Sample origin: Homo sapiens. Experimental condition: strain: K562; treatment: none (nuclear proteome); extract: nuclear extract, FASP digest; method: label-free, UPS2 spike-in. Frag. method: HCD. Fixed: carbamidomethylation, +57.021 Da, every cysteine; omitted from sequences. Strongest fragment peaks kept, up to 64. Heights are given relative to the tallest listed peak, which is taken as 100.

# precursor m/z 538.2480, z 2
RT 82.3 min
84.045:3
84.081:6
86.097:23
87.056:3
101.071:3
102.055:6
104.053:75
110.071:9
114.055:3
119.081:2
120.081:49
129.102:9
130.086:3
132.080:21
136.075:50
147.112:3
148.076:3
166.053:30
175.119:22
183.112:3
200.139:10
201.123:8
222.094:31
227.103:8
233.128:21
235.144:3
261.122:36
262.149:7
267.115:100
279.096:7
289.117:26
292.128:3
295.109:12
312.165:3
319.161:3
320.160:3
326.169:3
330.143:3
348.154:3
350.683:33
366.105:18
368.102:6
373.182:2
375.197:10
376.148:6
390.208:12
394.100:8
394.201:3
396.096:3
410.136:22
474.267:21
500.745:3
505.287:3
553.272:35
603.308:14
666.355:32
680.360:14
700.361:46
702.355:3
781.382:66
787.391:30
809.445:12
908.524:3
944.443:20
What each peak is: Q-NH3 immonium = 84.045, L/I immonium = 86.097, Q immonium = 101.071, M immonium = 104.053, Y immonium = 136.075, y1 = 175.119, y2 = 262.149, a2 = 267.115, YD internal = 279.096, YQ internal = 292.128, b2 = 295.109, y3-NH3 = 373.182, y3 = 390.208, b3 = 410.136, y4 = 553.272, y5 = 666.355, y6 = 781.382, y7 = 944.443
Candidate peptides:
* MYDLYQSR - 99%
Modifications: none
Elemental formula: C47H70N12O15S
Precursor mass error: +0.9 ppm
Bonds covered: 7 of 7
Observed mass: 1074.481 Da
Order not fixed by the main ion series: none